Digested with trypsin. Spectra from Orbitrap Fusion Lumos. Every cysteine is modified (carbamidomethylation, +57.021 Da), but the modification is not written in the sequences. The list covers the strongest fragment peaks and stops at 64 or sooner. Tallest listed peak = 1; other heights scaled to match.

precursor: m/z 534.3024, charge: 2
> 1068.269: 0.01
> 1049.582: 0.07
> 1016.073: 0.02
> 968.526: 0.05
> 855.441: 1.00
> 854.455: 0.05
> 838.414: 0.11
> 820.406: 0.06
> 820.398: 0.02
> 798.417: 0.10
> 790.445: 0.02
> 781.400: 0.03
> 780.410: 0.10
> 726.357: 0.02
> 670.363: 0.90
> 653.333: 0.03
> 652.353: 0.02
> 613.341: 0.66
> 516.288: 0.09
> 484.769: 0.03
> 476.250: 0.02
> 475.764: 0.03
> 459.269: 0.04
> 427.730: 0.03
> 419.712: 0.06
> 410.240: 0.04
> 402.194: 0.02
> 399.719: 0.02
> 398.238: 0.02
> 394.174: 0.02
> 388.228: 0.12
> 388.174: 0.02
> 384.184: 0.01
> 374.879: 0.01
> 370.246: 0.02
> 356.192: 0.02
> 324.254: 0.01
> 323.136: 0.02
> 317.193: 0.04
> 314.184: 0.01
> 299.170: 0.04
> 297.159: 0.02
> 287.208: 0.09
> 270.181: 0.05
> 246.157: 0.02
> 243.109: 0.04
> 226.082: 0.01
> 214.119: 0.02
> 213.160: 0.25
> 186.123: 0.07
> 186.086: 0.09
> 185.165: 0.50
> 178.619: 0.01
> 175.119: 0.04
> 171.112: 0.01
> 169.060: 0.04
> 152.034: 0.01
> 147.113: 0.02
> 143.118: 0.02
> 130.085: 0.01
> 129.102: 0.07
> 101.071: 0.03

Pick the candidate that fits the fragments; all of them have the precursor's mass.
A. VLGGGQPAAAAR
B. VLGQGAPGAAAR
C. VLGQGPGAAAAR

Option C.

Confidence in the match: 99%
Fragment matches:
- 855.44: y10
- 670.36: y8
- 613.34: y7
- 185.17: a2
- 213.16: b2
- 388.23: y4
- 838.41: y10-NH3
- 798.42: y9
- 516.29: y6
- 186.09: internal-GQ
- 419.71: y10-NH3²⁺
- 270.18: b3
- 968.53: y11
- 175.12: y1
- 459.27: y5
- 299.17: internal-LGQ
- 243.11: internal-GQG
- 317.19: y3
- 653.33: y8-NH3
- 101.07: immonium Q
- 781.40: y9-NH3
- 484.77: y11²⁺
- 246.16: y2
- 356.19: internal-LGQG
- 399.72: y9²⁺
- 476.25: y11-NH3²⁺
- 214.12: internal-AAA
- 370.25: a4
- 398.24: b4
- 143.12: internal-LG-CO
- 171.11: internal-LG